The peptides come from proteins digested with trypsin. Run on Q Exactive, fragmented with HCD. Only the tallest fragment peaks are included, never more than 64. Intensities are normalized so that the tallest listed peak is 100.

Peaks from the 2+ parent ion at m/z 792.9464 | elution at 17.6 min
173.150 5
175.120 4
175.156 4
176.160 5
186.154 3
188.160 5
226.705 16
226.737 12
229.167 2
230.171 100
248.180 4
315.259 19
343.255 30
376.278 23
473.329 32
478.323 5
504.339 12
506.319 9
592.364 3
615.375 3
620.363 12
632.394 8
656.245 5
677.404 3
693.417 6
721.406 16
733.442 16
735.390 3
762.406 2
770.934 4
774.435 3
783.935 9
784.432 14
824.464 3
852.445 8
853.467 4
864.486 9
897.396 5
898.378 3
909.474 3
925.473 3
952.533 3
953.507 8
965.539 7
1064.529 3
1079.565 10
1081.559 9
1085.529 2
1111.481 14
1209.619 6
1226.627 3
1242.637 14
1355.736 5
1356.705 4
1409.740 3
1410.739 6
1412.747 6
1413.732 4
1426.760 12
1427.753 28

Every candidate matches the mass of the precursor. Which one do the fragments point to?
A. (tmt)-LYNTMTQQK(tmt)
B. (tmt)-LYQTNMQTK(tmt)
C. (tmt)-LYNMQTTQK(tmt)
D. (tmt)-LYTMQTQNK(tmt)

Candidate A: (tmt)-LYNTMTQQK(tmt). b and y ions that find a matching peak: 16 for A, 6 for B, 10 for C and 6 for D.

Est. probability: 90%
Marked peaks:
whole tag	230.171
a_1	315.259
b_1	343.255
y_1	376.278
a_2	478.323
y_2	504.339
b_2	506.319
a_3	592.364
y_3-NH3	615.375
b_3	620.363
y_3	632.394
a_4	693.417
b_4	721.406
y_4	733.442
precursor-H2O++	783.935
precursor-NH3++	784.432
a_5	824.464
b_5	852.445
y_5	864.486
b_6	953.507
y_6	965.539
b_7-NH3	1064.529
y_7	1079.565
b_7	1081.559
b_8	1209.619
y_8	1242.637